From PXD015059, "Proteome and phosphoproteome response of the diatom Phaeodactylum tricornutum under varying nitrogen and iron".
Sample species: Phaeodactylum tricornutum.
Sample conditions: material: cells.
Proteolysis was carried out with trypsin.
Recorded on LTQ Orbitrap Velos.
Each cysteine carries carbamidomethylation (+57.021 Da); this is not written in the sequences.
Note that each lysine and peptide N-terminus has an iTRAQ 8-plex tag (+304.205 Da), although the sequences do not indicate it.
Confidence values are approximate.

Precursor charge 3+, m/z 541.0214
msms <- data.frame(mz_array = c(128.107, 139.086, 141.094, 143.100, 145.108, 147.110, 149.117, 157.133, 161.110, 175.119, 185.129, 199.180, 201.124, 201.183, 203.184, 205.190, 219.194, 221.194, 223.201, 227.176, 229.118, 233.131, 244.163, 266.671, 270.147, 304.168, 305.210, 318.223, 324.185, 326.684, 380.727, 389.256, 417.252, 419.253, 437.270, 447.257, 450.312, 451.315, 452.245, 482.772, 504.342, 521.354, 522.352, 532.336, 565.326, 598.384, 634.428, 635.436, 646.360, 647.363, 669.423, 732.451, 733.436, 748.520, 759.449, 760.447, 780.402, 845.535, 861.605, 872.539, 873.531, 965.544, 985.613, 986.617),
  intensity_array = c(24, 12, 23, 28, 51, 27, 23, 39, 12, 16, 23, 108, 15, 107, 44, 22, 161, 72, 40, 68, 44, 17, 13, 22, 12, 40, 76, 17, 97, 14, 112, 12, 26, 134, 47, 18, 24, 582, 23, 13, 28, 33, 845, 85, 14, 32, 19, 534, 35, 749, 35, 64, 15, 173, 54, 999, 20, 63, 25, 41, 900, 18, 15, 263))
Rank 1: NLDLLILAK
Posterior probability: 0.99
PTMs: only the fixed ones; Molecular formula: C61[13C]14H133N17[15N]2O19; Precursor error: -0.7 ppm; Matched intensity: 80%; Bond coverage: 8 of 8; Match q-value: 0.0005; Source protein: Fumarate reductase flavoprotein (PHATRDRAFT_51720, B7FVF5); Position in protein: 18-26
What each peak is: y1 (451.315); y2 (522.352); y3 (635.436); y3^2+ (318.223); y4 (748.520); y5 (861.605); b1 (419.253); b2 (532.336); b3 (647.363); b4 (760.447); b5 (873.531); b6 (986.617); a2 (504.342); a4 (732.451); a5 (845.535); int(LA-CO) (157.133); int(LA) (185.129); int(LL-CO) (199.180); int(LD-CO) (201.124); int(LL) (227.176); int(LD) (229.118); tag ion (305.210)